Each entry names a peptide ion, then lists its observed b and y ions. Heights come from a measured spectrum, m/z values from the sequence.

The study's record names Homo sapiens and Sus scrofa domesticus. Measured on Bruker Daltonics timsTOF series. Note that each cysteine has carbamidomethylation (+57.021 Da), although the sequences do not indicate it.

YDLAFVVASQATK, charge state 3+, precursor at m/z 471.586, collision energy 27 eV
709.356 | 19 [b6]; 704.394 | 48 [y7]; 610.287 | 71 [b5]; 605.325 | 100 [y6]
534.288 | 39 [y5]; 463.219 | 15 [b4]; 392.182 | 59 [b3]; 319.198 | 54 [y3]

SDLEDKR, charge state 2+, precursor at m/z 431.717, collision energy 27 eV
775.394 | 38 [y6]; 660.367 | 64 [y5]; 547.283 | 100 [y4]; 418.241 | 34 [y3]
316.150 | 34 [b3]; 303.214 | 70 [y2]

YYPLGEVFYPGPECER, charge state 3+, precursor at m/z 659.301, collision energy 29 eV
1154.494 | 54 [y9]; 1132.535 | 54 [b9]; 969.472 | 67 [b8]; 844.362 | 58 [y7]
825.385 | 57 [y14++]; 822.403 | 83 [b7]; 747.309 | 23 [y6]; 723.335 | 27 [b6]
690.288 | 39 [y5]; 593.235 | 55 [y4]; 504.216 | 48 [y8++]; 422.685 | 100 [y7++]

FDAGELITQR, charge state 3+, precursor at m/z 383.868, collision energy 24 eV
759.436 | 17 [y6]; 633.288 | 24 [b6]; 630.393 | 24 [y5]; 520.204 | 31 [b5]
517.309 | 39 [y4]; 404.225 | 100 [y3]; 391.161 | 40 [b4]; 334.140 | 35 [b3]
303.178 | 40 [y2]; 263.103 | 32 [b2]; 202.616 | 4 [y3++]

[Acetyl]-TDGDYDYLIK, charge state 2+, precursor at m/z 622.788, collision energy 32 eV
986.483 | 89 [y8]; 929.461 | 66 [y7]; 814.435 | 75 [y6]; 651.371 | 29 [y5]
594.204 | 80 [b5]; 536.344 | 100 [y4]

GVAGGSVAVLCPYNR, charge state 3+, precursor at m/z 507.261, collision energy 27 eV
1091.567 | 29 [y9]; 992.498 | 18 [y8]; 921.461 | 36 [y7]; 822.393 | 32 [y6]
709.309 | 25 [y5]; 698.383 | 19 [b9]; 599.315 | 27 [b8]; 549.278 | 100 [y4]
528.278 | 40 [b7]; 452.225 | 29 [y3]; 429.209 | 36 [b6]; 342.177 | 41 [b5]

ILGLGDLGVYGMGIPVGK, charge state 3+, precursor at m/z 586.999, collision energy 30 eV
921.486 | 38 [y9]; 758.423 | 37 [y8]; 739.435 | 57 [b8]; 701.401 | 49 [y7]
682.413 | 22 [b7]; 570.361 | 92 [y6]; 569.329 | 100 [b6]; 513.340 | 37 [y5]
461.247 | 99 [y9++]; 400.255 | 89 [y4]; 397.281 | 35 [b4]

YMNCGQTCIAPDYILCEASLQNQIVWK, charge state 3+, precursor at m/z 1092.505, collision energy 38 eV
1315.700 | 21 [y11]; 1199.464 | 56 [b10]; 1186.658 | 36 [y10]; 1131.085 | 65 [y19++]
1128.427 | 46 [b9]; 1115.621 | 71 [y9]; 1039.025 | 99 [y17++]; 1028.589 | 27 [y8]
1015.343 | 56 [b8]; 932.985 | 76 [y15++]; 915.505 | 49 [y7]; 855.312 | 37 [b7]
794.911 | 79 [y13++]; 787.446 | 78 [y6]; 673.403 | 94 [y5]; 545.345 | 51 [y4]
432.261 | 81 [y3]; 333.192 | 100 [y2]